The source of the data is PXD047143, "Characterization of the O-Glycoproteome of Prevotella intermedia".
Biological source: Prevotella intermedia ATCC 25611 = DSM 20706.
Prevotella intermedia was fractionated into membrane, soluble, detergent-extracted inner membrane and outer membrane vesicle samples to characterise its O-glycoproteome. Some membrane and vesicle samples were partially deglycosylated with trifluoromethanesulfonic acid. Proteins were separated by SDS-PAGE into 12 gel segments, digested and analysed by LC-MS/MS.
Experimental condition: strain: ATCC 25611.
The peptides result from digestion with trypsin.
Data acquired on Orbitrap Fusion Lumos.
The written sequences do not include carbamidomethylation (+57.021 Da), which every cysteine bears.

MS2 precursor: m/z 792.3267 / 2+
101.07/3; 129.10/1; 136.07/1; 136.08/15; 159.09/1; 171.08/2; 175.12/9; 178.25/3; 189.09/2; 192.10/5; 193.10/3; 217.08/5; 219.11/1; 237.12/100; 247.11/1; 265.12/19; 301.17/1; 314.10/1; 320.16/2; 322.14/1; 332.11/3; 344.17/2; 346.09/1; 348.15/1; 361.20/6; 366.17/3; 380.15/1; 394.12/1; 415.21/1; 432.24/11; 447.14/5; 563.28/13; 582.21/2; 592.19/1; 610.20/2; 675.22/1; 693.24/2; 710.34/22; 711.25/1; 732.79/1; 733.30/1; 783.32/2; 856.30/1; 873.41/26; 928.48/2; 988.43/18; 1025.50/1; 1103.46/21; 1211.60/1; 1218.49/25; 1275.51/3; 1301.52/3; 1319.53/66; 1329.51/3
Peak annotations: Y immonium = 136.08, W immonium = 159.09, y1 = 175.12, internal TD-28 = 189.09, internal TD = 217.08, a2 = 237.12, b2-18 = 247.11, b2 = 265.12, internal TDD-18 = 314.10, internal TDD = 332.11, y2-17 = 344.17, internal DDD = 346.09, b3-18 = 348.15, y2 = 361.20, b3 = 366.17, internal YTD = 380.15, internal DDY = 394.12, y3-17 = 415.21, y3 = 432.24, internal TDDD = 447.14, y4 = 563.28, b6-18 = 693.24, y5 = 710.34, b6 = 711.25, y11-18^2+ = 732.79, y11-17^2+ = 733.30, precursor-18^2+ = 783.32, b7-18 = 856.30, y6 = 873.41, y7 = 988.43, y8 = 1103.46, y9 = 1218.49, y10-18 = 1301.52, y10 = 1319.53
Matches:
  TYTDDDYFMAWR (99%)
Modifications: none
Elemental formula: C72H94N16O23S
Error: -0.6 ppm
Bond coverage: 10 of 11
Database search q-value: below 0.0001
Measured neutral mass: 1582.639 Da
Order not shown by the fragments: T1-Y2